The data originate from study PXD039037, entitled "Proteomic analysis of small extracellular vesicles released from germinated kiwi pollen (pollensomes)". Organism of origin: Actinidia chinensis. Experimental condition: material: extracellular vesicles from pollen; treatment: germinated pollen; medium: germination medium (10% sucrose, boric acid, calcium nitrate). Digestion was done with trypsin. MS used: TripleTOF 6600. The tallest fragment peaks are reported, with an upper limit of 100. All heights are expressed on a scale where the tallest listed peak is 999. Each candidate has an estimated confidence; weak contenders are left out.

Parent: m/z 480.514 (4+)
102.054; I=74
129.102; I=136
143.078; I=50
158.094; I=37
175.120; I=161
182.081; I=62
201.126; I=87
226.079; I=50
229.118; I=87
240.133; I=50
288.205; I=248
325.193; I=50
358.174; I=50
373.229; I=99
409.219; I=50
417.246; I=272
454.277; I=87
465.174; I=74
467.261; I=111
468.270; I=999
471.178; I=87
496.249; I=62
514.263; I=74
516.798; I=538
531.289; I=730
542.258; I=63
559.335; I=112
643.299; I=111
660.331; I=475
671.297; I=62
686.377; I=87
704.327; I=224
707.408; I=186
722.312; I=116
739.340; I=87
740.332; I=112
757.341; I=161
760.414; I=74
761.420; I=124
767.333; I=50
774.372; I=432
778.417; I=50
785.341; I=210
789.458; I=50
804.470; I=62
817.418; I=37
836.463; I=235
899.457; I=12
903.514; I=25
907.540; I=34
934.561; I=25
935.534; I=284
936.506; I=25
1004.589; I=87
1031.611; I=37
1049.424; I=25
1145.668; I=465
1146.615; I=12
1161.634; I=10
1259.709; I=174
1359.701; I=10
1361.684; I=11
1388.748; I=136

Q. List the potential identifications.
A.
1. VEKPRPEVPINENEIR	high

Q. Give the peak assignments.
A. 102.05 -> immonium E | 158.09 -> y1-17 | 175.12 -> y1 | 201.13 -> a2 | 229.12 -> b2 | 288.21 -> y2 | 417.25 -> y3 | 468.27 -> b8(2+) | 514.26 -> y4-17 | 516.80 -> b9(2+) | 531.29 -> y4 | 643.30 -> y5-17 | 660.33 -> y5 | 686.38 -> b12-17(2+) | 707.41 -> b6 | 757.34 -> y6-17 | 774.37 -> y6 | 836.46 -> b7 | 907.54 -> a8 | 935.53 -> b8 | 1145.67 -> b10 | 1259.71 -> b11 | 1388.75 -> b12

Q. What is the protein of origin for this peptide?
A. Ribonuclease P protein subunit p25-like protein (CEY00_Acc29908, A0A2R6PE76), residues 7 to 22 (other genes whose proteins hold it: 1).

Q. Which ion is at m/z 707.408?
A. What appears at m/z 707.408 is b6, namely the first 6 residues (VEKPRP), charge 1+.